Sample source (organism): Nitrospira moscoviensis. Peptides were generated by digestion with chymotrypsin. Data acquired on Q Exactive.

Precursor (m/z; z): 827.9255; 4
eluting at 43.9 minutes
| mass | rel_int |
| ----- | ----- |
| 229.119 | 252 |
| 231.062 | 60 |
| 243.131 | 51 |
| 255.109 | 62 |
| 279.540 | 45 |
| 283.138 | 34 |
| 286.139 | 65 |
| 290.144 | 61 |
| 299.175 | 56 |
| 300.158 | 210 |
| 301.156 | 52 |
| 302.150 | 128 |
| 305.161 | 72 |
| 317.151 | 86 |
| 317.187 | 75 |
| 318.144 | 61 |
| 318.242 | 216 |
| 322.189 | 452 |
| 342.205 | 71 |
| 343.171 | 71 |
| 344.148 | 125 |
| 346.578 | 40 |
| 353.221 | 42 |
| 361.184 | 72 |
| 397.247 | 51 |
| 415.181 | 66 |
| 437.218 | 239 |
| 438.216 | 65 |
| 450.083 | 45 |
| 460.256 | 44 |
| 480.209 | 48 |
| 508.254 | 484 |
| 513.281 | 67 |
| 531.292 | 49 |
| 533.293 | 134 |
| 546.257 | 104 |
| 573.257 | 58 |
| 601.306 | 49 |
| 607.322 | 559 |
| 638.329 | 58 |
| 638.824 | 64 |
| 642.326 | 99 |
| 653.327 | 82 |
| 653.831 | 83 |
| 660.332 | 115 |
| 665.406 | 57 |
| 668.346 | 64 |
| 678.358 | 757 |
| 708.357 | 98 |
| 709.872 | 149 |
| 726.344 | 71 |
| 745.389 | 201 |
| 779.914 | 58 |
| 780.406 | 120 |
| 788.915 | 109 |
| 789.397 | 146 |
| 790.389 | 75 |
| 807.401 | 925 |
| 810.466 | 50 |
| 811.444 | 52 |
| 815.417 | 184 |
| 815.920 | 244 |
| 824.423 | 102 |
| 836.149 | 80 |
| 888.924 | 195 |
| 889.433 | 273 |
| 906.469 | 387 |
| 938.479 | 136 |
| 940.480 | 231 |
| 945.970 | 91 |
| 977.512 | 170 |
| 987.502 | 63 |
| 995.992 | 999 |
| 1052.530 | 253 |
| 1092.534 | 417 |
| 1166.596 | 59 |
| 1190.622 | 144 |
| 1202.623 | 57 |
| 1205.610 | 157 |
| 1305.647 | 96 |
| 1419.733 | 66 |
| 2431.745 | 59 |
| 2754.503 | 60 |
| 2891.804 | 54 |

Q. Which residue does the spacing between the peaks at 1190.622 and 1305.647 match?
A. That is a gap of 115.025, so it matches aspartate (D) (residue mass 115.027).

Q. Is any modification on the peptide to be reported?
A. The answer is no.

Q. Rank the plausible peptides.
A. ITPIDREDIHDLASALDDILDAVEAVADRF, probability 99%

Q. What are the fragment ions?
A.
int(ID): 229.119
int(DD): 231.062
int(DAV): 286.139
int(DLA): 300.158
y2-NH3: 305.161
y2: 322.189
int(DIL): 342.205
int(ADR): 343.171
int(LDD): 344.148
int(ALDD): 415.181
y3: 437.218
y4: 508.254
y5: 607.322
b11^2: 653.327
b11^2+i: 653.831
y6: 678.358
y13-H2O^2: 708.357
b12^2: 709.872
int(PIDRED): 726.344
b13^2: 745.389
b14^2: 788.915
y7-H2O: 789.397
y7: 807.401
b15-H2O^2: 815.417
b15-NH3^2: 815.920
b15^2: 824.423
y8-NH3: 889.433
y8: 906.469
b17^2: 938.479
b8: 940.480
y18^2: 945.970
y9: 977.512
b18^2: 995.992
b19^2: 1052.530
y10: 1092.534
b21^2: 1166.596
b10: 1190.622
y11: 1205.610
b11: 1305.647

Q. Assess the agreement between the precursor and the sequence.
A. Using the theoretical m/z of 827.9216, one obtains an error of +4.7 ppm.